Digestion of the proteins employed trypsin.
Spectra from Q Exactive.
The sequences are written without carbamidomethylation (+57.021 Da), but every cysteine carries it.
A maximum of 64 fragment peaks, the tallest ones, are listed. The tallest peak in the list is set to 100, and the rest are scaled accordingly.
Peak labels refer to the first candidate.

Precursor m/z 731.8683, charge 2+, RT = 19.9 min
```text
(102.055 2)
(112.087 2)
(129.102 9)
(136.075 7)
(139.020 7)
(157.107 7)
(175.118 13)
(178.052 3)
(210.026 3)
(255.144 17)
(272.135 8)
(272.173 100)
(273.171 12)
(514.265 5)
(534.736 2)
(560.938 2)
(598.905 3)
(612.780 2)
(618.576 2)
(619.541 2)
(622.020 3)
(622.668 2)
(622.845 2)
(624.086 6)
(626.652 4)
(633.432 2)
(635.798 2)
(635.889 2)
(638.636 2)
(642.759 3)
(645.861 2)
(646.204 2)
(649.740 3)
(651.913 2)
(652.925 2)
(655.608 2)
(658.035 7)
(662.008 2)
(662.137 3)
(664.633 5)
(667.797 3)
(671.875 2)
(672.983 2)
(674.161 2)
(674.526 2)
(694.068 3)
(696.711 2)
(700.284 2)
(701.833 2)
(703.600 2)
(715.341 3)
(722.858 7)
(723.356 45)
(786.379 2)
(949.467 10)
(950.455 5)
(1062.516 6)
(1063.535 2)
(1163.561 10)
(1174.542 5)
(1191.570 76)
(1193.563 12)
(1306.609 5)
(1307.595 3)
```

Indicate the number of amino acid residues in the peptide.
12 residues long.

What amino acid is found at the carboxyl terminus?
R (arginine).

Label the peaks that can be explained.
272.173: y2, 1191.570: b10, 723.356: precursor-NH3++, 255.144: y2-NH3, 175.118: y1, 949.467: y8, 272.135: b2, 722.858: precursor-H2O++, 157.107: y1-H2O, 136.075: immonium Y, 1062.516: b9, 514.265: b4, 1306.609: y11, 1174.542: b10-NH3, 715.341: b6, 786.379: b7, 635.798: b11-H2O++, 112.087: immonium R-NH3, 102.055: immonium E

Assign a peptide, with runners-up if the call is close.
{"RDIESNAYLEPR": "confident"}

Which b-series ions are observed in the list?
b2, b4, b6, b7, b9 and b10.

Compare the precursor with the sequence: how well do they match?
The m/z calculates to 731.8679, so the error is +0.6 ppm.

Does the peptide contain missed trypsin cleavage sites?
The chain stayed uncut after R1, which makes 1.